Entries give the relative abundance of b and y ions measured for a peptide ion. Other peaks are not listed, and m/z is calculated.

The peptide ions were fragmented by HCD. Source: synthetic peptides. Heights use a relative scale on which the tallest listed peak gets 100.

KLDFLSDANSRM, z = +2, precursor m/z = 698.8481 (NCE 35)
150.058 Th, 14 = y(1)
242.186 Th, 24 = b(2)
306.159 Th, 4 = y(2)
357.213 Th, 38 = b(3)
393.191 Th, 8 = y(3)
504.282 Th, 10 = b(4)
507.234 Th, 10 = y(4)
578.271 Th, 88 = y(5)
617.366 Th, 10 = b(5)
624.323 Th, 6 = b(11)++
693.298 Th, 24 = y(6)
704.398 Th, 2 = b(6)
780.331 Th, 100 = y(7)
819.425 Th, 6 = b(7)
893.415 Th, 52 = y(8)
1040.483 Th, 54 = y(9)
1155.510 Th, 78 = y(10)
1268.594 Th, 32 = y(11)

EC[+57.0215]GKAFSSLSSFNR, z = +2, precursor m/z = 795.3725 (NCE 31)
175.119 Th, 11 = y(1)
289.162 Th, 6 = y(2)
290.081 Th, 24 = b(2)
347.102 Th, 6 = b(3)
436.230 Th, 6 = y(3)
475.197 Th, 7 = b(4)
523.262 Th, 14 = y(4)
546.234 Th, 25 = b(5)
610.294 Th, 30 = y(5)
622.325 Th, 11 = y(11)++
650.836 Th, 20 = y(12)++
693.302 Th, 12 = b(6)
723.378 Th, 16 = y(6)
730.851 Th, 18 = y(13)++
780.334 Th, 5 = b(7)
810.410 Th, 35 = y(7)
867.367 Th, 1 = b(8)
897.442 Th, 77 = y(8)
1044.511 Th, 89 = y(9)
1115.548 Th, 100 = y(10)
1243.643 Th, 4 = y(11)
1300.664 Th, 18 = y(12)

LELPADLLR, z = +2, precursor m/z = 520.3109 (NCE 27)
175.119 Th, 2 = y(1)
243.134 Th, 80 = b(2)
342.706 Th, 35 = y(6)++
356.218 Th, 11 = b(3)
399.248 Th, 28 = y(7)++
401.287 Th, 3 = y(3)
516.314 Th, 2 = y(4)
587.351 Th, 6 = y(5)
684.404 Th, 100 = y(6)
797.488 Th, 28 = y(7)
926.531 Th, 4 = y(8)

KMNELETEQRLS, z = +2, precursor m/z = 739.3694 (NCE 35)
219.134 Th, 6 = y(2)
260.143 Th, 34 = b(2)
374.186 Th, 19 = b(3)
375.235 Th, 22 = y(3)
488.226 Th, 6 = b(8)++
503.228 Th, 12 = b(4)
503.294 Th, 94 = y(4)
616.312 Th, 19 = b(5)
630.306 Th, 28 = b(10)++
632.336 Th, 28 = y(5)
686.848 Th, 9 = b(11)++
733.384 Th, 97 = y(6)
745.355 Th, 9 = b(6)
846.403 Th, 3 = b(7)
862.427 Th, 100 = y(7)
975.511 Th, 84 = y(8)
1104.553 Th, 41 = y(9)
1218.596 Th, 91 = y(10)
1349.637 Th, 19 = y(11)

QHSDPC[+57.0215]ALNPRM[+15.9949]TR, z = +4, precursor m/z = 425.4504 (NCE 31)
175.119 Th, 7 = y(1)
234.596 Th, 4 = b(4)++
266.125 Th, 6 = b(2)
283.122 Th, 5 = b(5)++
338.682 Th, 12 = y(5)++
353.157 Th, 3 = b(3)
395.703 Th, 14 = y(6)++
411.206 Th, 11 = y(10)+++
452.245 Th, 45 = y(7)++
468.184 Th, 31 = b(4)
487.764 Th, 100 = y(8)++
565.237 Th, 12 = b(5)
567.779 Th, 39 = y(9)++
725.267 Th, 2 = b(6)

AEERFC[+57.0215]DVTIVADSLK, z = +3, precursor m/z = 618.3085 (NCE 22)
147.113 Th, 6 = y(1)
201.087 Th, 9 = b(2)
316.684 Th, 5 = y(6)++
347.229 Th, 3 = y(3)
373.226 Th, 13 = y(7)++
423.750 Th, 17 = y(8)++
454.682 Th, 26 = b(7)++
462.256 Th, 9 = y(4)
473.284 Th, 3 = y(9)++
504.216 Th, 28 = b(8)++
533.293 Th, 40 = y(5)
554.740 Th, 44 = b(9)++
611.282 Th, 19 = b(10)++
632.361 Th, 100 = y(6)
660.816 Th, 6 = b(11)++
696.335 Th, 3 = b(12)++
745.445 Th, 47 = y(7)
793.330 Th, 4 = b(6)
797.364 Th, 2 = b(14)++
826.919 Th, 13 = y(14)++
846.493 Th, 61 = y(8)
891.441 Th, 2 = y(15)++
908.357 Th, 24 = b(7)
1007.425 Th, 23 = b(8)
1108.473 Th, 23 = b(9)
1221.557 Th, 6 = b(10)

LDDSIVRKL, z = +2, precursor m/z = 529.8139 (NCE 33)
132.102 Th, 6 = y(1)
229.118 Th, 43 = b(2)
260.197 Th, 8 = y(2)
314.729 Th, 3 = y(5)++
344.145 Th, 21 = b(3)
358.245 Th, 14 = y(6)++
415.758 Th, 36 = y(7)++
416.298 Th, 19 = y(3)
431.177 Th, 16 = b(4)
464.267 Th, 9 = b(8)++
473.272 Th, 57 = y(8)++
515.366 Th, 70 = y(4)
544.261 Th, 2 = b(5)
628.450 Th, 36 = y(5)
715.482 Th, 68 = y(6)
799.431 Th, 5 = b(7)
830.509 Th, 100 = y(7)
927.526 Th, 10 = b(8)
945.536 Th, 87 = y(8)

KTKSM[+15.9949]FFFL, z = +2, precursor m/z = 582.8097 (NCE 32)
132.102 Th, 27 = y(1)
230.150 Th, 10 = b(2)
279.170 Th, 100 = y(2)
296.660 Th, 1 = b(5)++
358.245 Th, 9 = b(3)
370.194 Th, 13 = b(6)++
443.728 Th, 27 = b(7)++
517.262 Th, 10 = b(8)++
592.312 Th, 13 = b(5)
739.381 Th, 40 = b(6)
886.449 Th, 65 = b(7)
935.470 Th, 5 = y(7)
1033.518 Th, 15 = b(8)
1036.517 Th, 9 = y(8)

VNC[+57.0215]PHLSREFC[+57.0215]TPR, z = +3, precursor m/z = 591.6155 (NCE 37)
175.119 Th, 12 = y(1)
214.119 Th, 26 = b(2)
373.219 Th, 8 = y(3)
374.149 Th, 7 = b(3)
483.235 Th, 2 = y(7)++
526.751 Th, 21 = y(8)++
533.250 Th, 5 = y(4)
583.293 Th, 39 = y(9)++
651.822 Th, 32 = y(10)++
680.318 Th, 8 = y(5)
700.349 Th, 100 = y(11)++
780.364 Th, 33 = y(12)++
809.361 Th, 7 = y(6)
837.385 Th, 30 = y(13)++
1052.494 Th, 1 = y(8)

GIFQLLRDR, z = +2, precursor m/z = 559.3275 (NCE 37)
171.113 Th, 9 = b(2)
175.119 Th, 40 = y(1)
290.146 Th, 3 = y(2)
318.181 Th, 5 = b(3)
400.741 Th, 4 = y(6)++
446.240 Th, 3 = b(4)
474.275 Th, 14 = y(7)++
530.817 Th, 1 = y(8)++
559.324 Th, 100 = b(5)
672.415 Th, 1 = y(5)
800.474 Th, 1 = y(6)
828.509 Th, 3 = b(7)
943.536 Th, 18 = b(8)

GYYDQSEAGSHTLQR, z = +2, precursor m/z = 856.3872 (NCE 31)
175.119 Th, 22 = y(1)
221.092 Th, 26 = b(2)
303.178 Th, 16 = y(2)
384.155 Th, 11 = b(3)
416.262 Th, 22 = y(3)
435.233 Th, 4 = y(8)++
499.182 Th, 14 = b(4)
499.754 Th, 3 = y(9)++
517.309 Th, 28 = y(4)
543.270 Th, 12 = y(10)++
607.300 Th, 13 = y(11)++
654.368 Th, 26 = y(5)
664.813 Th, 23 = y(12)++
714.273 Th, 4 = b(6)
741.400 Th, 19 = y(6)
746.345 Th, 36 = y(13)++
798.422 Th, 77 = y(7)
827.876 Th, 8 = y(14)++
869.459 Th, 92 = y(8)
998.501 Th, 63 = y(9)
1085.533 Th, 100 = y(10)
1213.592 Th, 34 = y(11)
1328.619 Th, 46 = y(12)
1491.682 Th, 12 = y(13)

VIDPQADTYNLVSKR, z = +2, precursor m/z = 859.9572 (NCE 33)
175.119 Th, 9 = y(1)
213.160 Th, 7 = b(2)
303.214 Th, 2 = y(2)
328.187 Th, 8 = b(3)
390.246 Th, 14 = y(3)
489.314 Th, 7 = y(4)
490.780 Th, 2 = y(8)++
553.298 Th, 2 = b(5)
583.812 Th, 4 = y(10)++
602.398 Th, 5 = y(5)
624.335 Th, 2 = b(6)
647.841 Th, 8 = y(11)++
696.367 Th, 100 = y(12)++
716.441 Th, 9 = y(6)
739.362 Th, 1 = b(7)
753.881 Th, 20 = y(13)++
810.423 Th, 1 = y(14)++
879.505 Th, 11 = y(7)
980.552 Th, 24 = y(8)
1095.579 Th, 29 = y(9)
1117.516 Th, 1 = b(10)
1166.616 Th, 45 = y(10)
1294.675 Th, 10 = y(11)
1391.728 Th, 28 = y(12)
1506.755 Th, 8 = y(13)

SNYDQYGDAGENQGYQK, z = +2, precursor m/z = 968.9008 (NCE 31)
147.113 Th, 10 = y(1)
202.082 Th, 76 = b(2)
275.171 Th, 12 = y(2)
365.146 Th, 22 = b(3)
438.235 Th, 10 = y(3)
480.173 Th, 22 = b(4)
495.256 Th, 38 = y(4)
608.231 Th, 13 = b(5)
623.315 Th, 12 = y(5)
737.358 Th, 30 = y(6)
771.294 Th, 8 = b(6)
828.316 Th, 1 = b(7)
866.400 Th, 8 = y(7)
923.422 Th, 49 = y(8)
994.459 Th, 50 = y(9)
1109.486 Th, 21 = y(10)
1166.507 Th, 100 = y(11)
1329.571 Th, 51 = y(12)
1457.629 Th, 7 = y(13)
1572.656 Th, 12 = y(14)
1735.719 Th, 2 = y(15)

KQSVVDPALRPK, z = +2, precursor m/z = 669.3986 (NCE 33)
147.113 Th, 9 = y(1)
244.166 Th, 4 = y(2)
257.161 Th, 11 = b(2)
329.182 Th, 2 = b(6)++
341.224 Th, 2 = y(6)++
344.193 Th, 4 = b(3)
400.267 Th, 3 = y(3)
443.261 Th, 6 = b(4)
541.322 Th, 2 = y(10)++
542.330 Th, 3 = b(5)
547.819 Th, 3 = b(10)++
596.346 Th, 4 = b(11)++
605.351 Th, 10 = y(11)++
657.357 Th, 21 = b(6)
681.441 Th, 100 = y(6)
796.468 Th, 14 = y(7)
895.536 Th, 18 = y(8)
994.604 Th, 7 = y(9)
1081.636 Th, 40 = y(10)
1094.632 Th, 1 = b(10)
1209.695 Th, 9 = y(11)